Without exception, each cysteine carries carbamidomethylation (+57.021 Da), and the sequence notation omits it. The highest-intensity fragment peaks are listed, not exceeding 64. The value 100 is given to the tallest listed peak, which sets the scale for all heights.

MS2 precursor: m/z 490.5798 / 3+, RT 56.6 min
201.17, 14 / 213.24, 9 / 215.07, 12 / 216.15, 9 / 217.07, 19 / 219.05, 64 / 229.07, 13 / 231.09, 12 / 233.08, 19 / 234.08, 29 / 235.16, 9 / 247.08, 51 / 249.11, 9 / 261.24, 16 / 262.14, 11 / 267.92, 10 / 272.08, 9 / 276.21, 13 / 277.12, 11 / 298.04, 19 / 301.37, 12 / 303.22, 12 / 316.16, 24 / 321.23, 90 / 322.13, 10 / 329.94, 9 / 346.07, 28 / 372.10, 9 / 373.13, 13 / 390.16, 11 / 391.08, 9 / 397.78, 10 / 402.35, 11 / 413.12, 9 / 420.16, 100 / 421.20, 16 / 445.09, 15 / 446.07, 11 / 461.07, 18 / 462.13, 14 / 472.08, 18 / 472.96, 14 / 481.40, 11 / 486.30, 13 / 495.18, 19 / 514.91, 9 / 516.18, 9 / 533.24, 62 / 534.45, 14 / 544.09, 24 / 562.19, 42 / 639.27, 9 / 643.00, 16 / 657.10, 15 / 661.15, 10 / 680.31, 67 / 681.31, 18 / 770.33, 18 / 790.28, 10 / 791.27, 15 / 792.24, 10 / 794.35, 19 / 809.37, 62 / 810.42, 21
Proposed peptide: DMVDTVEFLVSSK
Confidence: 0.99
Modified residues: none; Elemental formula: C64H104N14O23S; Intensity explained: 54%; Bond coverage: 10 of 12; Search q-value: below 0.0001; From protein: Enoyl-[acyl-carrier-protein] reductase [NADPH] FabL (fabL, P71079); Residues: 219-231; Taxon: Bacillus subtilis; Measured neutral mass: 1468.718 Da; Residues whose order the peaks leave open: D1-M2, S12-K13
Peak labels: [(217.07, "y2-NH3"), (219.05, "a2"), (234.08, "y2"), (247.08, "b2"), (321.23, "y3"), (346.07, "b3"), (420.16, "y4"), (421.20, "y4 iso1"), (461.07, "b4"), (533.24, "y5"), (562.19, "b5"), (661.15, "b6"), (680.31, "y6"), (681.31, "y6 iso1"), (790.28, "b7"), (809.37, "y7"), (810.42, "y7 iso1")]

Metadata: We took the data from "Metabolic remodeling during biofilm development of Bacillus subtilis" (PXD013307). The sample under study is from Bacillus subtilis subsp. subtilis NCIB 3610 = ATCC 6051 = DSM 10. The sample: strain: NCIB 3610; material: pellicle biofilm cells; time: 28 h. Digestion enzyme: trypsin. Precursors were fragmented using HCD. Expect fragment mass errors of up to 0.5 m/z.